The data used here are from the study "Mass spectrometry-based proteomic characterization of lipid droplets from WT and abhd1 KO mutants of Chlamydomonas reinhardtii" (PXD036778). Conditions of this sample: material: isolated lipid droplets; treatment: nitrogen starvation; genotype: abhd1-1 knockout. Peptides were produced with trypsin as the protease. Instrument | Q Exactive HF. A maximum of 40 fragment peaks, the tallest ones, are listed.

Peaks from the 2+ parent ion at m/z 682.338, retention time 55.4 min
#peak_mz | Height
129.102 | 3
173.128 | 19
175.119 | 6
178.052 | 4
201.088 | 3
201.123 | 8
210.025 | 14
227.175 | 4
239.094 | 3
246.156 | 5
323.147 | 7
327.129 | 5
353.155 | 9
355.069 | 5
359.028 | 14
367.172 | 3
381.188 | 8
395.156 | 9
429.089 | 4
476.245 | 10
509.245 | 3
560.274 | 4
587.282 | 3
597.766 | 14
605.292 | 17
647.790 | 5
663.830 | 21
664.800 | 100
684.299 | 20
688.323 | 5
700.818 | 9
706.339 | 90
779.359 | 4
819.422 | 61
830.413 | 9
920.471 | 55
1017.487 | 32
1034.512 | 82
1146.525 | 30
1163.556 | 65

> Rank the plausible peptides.
SLENTLTETEAR - near certain, 99%

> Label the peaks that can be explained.
* 173.128 = a2
* 175.119 = y1
* 201.088 = int(EA)
* 201.123 = b2
* 246.156 = y2
* 476.245 = y4
* 509.245 = y9-NH3^2
* 587.282 = y5-H2O
* 605.292 = y5
* 688.323 = y6-H2O
* 706.339 = y6
* 819.422 = y7
* 920.471 = y8
* 1017.487 = y9-NH3
* 1034.512 = y9
* 1146.525 = y10-NH3
* 1163.556 = y10

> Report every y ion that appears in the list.
y1, y2, y4, y5, y6, y7, y8, y9 and y10.

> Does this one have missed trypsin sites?
No site was missed.

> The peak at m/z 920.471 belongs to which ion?
The ion at m/z 920.471 is y8, corresponding to the last 8 residues (TLTETEAR), charge 1+.

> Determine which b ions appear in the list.
b2.